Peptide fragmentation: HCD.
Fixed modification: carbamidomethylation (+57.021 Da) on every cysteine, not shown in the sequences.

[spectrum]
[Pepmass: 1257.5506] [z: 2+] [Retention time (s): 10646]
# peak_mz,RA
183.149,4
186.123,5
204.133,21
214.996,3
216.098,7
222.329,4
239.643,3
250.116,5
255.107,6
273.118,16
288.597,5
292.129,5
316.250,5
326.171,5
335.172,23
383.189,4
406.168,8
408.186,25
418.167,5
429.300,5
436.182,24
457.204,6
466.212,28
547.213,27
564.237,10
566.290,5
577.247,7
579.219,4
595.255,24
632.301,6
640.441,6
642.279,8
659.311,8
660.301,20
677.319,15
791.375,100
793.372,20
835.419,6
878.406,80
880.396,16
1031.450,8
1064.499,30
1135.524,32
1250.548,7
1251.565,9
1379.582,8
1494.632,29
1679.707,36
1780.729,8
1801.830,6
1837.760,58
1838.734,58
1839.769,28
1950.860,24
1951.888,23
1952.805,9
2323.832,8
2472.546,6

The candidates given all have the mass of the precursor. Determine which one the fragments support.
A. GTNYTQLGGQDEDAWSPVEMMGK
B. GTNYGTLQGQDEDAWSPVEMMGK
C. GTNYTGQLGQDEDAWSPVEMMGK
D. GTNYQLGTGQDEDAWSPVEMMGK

GTNYQLGTGQDEDAWSPVEMMGK, candidate D. Tally of matched b and y ions: 14 for A, 14 for B, 14 for C and 18 for D.

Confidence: high, 99%
Fragment matches: 791.375 = y7, 878.406 = y8, 1837.760 = y17, 1679.707 = y15, 1135.524 = y10, 1064.499 = y9, 1494.632 = y13, 466.212 = y4, 547.213 = b5-NH3, 408.186 = a4, 436.182 = b4, 595.255 = y5, 1950.860 = y18, 335.172 = y3, 204.133 = y2, 660.301 = b6-NH3, 273.118 = b3, 677.319 = b6, 564.237 = b5, 659.311 = b6-H2O, 1379.582 = b13, 1780.729 = y16, 1031.450 = y19-NH3²⁺, 406.168 = int. NYQ, 577.247 = y5-H2O, 216.098 = int. TN, 1250.548 = y11, 255.107 = b3-H2O, 418.167 = b4-H2O, 292.129 = int. YQ, 326.171 = int. PVE, 186.123 = y2-H2O